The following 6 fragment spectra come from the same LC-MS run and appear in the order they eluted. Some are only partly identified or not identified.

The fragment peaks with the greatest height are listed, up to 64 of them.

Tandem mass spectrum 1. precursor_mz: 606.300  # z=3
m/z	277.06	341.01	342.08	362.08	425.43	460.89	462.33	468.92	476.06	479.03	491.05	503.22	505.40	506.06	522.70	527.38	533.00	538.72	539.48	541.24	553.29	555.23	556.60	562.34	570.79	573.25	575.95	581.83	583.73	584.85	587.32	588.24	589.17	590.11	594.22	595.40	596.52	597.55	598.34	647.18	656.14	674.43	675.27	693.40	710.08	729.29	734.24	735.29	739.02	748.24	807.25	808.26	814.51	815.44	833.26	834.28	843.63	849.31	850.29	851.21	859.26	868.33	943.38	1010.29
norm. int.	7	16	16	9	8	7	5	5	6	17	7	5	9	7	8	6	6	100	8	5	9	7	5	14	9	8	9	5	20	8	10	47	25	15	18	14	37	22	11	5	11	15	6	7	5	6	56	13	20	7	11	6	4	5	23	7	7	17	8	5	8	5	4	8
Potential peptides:
1. MAHEGALTGVTTDQKEK isolated at M+1 - tentative, 45%
Neutral mass: 1815.878 Da (M+1 peak)
What each peak is: 538.72 -> y15^3, 739.02 -> y14^2, 849.31 -> y7, 674.43 -> y13^2, 850.29 -> y7 M+1, 748.24 -> y6, 503.22 -> y9^2, 868.33 -> b9

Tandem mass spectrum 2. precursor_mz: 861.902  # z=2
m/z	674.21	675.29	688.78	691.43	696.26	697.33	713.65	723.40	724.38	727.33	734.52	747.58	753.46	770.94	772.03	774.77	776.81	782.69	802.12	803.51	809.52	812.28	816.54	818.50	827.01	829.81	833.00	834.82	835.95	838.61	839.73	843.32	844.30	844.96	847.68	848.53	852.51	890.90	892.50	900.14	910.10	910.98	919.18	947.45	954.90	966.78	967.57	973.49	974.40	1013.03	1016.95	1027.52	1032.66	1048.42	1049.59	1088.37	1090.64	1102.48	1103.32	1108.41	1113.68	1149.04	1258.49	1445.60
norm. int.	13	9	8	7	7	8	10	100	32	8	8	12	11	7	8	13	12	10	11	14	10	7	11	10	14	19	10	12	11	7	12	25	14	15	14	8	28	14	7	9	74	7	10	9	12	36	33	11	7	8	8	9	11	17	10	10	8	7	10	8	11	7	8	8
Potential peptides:
1. FEPDMEGLEPISTEK isolated at M+1 - confident, 99%
Calculated monoisotopic mass: 1720.7866 Da
Neutral mass: 1721.789 Da (M+1 peak)
What each peak is: 723.40 -> y13^2, 852.51 -> parent-H2O^2, 1048.42 -> b9, 803.51 -> y7, 674.21 -> y6, 973.49 -> y9, 919.18 -> b8, 1049.59 -> b9 M+1, 1258.49 -> b11, 1445.60 -> y13, 974.40 -> y9 M+1, 1102.48 -> y10

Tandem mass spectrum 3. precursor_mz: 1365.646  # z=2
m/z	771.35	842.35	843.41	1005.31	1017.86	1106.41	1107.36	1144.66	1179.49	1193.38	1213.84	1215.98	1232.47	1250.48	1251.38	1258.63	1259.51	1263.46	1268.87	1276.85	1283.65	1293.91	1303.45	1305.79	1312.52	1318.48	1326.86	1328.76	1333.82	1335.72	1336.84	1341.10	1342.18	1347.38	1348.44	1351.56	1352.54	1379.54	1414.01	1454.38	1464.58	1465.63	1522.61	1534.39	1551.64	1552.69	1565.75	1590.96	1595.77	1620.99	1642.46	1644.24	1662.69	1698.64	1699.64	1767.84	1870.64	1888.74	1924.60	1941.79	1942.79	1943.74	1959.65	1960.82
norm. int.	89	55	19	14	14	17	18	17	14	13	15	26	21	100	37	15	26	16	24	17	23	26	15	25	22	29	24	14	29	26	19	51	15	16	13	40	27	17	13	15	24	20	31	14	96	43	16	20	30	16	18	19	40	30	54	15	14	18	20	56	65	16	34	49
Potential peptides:
1. VDGDVCSLNEFSITGSTYAPEGEVLK - fairly confident, 90%
Calculated monoisotopic mass: 2729.2742 Da
Neutral mass: 2729.277 Da
What each peak is: 1250.48 -> y12, 1551.64 -> y15, 771.35 -> y7, 1942.79 -> y18 M+1, 1941.79 -> y18, 842.35 -> y8, 1960.82 -> b19 M+1, 1552.69 -> y15 M+1, 1351.56 -> y13, 1251.38 -> y12 M+1, 1959.65 -> b19, 1698.64 -> y16, 1352.54 -> y13 M+1, 1464.58 -> y14, 1232.47 -> y12-H2O, 1465.63 -> y14 M+1, 843.41 -> y8 M+1, 1888.74 -> b18, 1106.41 -> y10, 1379.54 -> b13, 1258.63 -> y24^2, 1179.49 -> b11, 1870.64 -> b18-H2O, 1005.31 -> y9, 1193.38 -> y11

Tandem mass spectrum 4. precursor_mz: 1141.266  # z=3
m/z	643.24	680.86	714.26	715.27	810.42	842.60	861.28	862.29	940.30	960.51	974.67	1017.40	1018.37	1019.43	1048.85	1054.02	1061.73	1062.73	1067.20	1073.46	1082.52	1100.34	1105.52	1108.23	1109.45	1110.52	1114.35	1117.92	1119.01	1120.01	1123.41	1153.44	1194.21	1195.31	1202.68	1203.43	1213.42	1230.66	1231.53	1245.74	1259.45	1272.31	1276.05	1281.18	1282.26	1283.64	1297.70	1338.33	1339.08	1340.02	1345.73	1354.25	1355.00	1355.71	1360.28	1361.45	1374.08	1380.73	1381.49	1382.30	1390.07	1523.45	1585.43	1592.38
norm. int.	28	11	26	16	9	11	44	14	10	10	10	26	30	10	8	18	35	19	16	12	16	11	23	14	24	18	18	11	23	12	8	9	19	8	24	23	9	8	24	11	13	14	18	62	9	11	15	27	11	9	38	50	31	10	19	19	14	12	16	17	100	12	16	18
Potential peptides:
1. VWNPAFDVTPHELITGGIITELGVFAPEELR isolated at M+1 - leaning, 70%
Neutral mass: 3420.776 Da (M+1 peak)
What each peak is: 1390.07 -> b26^2, 1354.25 -> b25^2, 861.28 -> y7, 643.24 -> y5, 714.26 -> y6, 1017.40 -> y9, 1231.53 -> b23^2, 1202.68 -> b22^2, 1109.45 -> b10-H2O, 1110.52 -> b10-H2O M+1, 862.29 -> y7 M+1, 1259.45 -> y11, 1380.73 -> b26-H2O^2, 680.86 -> y12^2, 974.67 -> b18^2, 960.51 -> y8, 810.42 -> b14^2

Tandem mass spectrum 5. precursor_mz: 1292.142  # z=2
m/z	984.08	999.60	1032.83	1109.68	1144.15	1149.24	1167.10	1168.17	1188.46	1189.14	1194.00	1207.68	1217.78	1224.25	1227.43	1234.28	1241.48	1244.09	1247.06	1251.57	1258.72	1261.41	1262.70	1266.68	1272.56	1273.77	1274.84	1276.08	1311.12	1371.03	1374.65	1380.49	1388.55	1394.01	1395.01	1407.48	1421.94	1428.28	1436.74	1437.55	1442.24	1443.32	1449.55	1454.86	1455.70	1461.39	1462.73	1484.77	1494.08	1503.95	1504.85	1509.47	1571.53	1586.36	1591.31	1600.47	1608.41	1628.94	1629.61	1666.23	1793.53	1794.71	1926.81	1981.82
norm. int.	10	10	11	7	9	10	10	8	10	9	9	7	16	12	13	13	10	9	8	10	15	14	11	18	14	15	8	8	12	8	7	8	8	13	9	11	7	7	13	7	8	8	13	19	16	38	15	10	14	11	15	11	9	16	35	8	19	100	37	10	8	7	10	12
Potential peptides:
1. IFVQGIMWDINSFDQ[+0.9840]WGVELGK - tentative, 45%
Neutral mass: 2582.269 Da
What each peak is: 1266.68 -> y11, 1981.82 -> b16, 1380.49 -> y12

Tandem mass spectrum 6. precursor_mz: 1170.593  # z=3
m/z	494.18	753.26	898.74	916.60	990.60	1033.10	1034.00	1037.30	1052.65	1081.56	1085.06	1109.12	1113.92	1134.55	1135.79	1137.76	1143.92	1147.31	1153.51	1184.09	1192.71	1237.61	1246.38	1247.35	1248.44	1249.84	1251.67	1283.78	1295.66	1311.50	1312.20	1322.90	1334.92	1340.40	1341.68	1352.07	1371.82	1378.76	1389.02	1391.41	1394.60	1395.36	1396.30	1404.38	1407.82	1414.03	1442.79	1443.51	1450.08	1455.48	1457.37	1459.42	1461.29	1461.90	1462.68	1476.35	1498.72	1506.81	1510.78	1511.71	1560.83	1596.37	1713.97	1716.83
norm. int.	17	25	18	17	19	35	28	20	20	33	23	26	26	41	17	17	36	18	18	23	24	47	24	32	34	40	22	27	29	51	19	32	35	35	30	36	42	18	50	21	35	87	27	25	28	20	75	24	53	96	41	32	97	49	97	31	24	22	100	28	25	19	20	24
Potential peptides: none found
Neutral mass: 3508.757 Da

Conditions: Protein digestion was performed with trypsin. Fragmentation: CID. Expect fragment mass errors of up to 0.5 m/z.